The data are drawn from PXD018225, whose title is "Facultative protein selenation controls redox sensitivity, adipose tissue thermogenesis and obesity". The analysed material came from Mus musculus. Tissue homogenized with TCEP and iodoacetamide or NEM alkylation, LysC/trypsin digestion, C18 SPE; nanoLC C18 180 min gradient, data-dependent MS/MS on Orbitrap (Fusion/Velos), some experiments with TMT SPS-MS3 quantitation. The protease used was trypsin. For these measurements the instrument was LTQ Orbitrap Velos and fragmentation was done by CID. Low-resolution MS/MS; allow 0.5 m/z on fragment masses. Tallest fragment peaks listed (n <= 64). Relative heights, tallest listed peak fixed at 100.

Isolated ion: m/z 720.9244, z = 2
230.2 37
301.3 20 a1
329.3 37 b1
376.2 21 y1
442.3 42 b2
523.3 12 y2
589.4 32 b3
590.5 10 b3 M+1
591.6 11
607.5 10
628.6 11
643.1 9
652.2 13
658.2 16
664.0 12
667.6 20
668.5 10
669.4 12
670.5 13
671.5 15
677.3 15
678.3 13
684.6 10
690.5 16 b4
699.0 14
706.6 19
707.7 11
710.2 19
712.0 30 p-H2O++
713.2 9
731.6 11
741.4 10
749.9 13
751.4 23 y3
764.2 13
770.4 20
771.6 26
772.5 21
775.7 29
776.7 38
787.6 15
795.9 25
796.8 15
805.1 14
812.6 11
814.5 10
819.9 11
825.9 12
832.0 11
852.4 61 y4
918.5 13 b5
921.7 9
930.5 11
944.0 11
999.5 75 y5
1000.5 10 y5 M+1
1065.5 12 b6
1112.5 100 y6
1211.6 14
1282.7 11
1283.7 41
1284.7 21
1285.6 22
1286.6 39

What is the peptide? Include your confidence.
[+229.1629]-VLFTC[+125.0477]FK[+229.1629] (confidence 99%)

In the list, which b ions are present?
b1, b2, b3, b4, b5 and b6.

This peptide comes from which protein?
DNA topoisomerase 2-alpha (Top2a, Q01320), residues 728 to 734 (not unique: other genes encoding it, 1).

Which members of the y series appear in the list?
y1, y2, y3, y4, y5 and y6.

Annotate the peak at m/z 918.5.
Identity of m/z 918.5: b5 - the first 5 residues (VLFTC), charge 1+.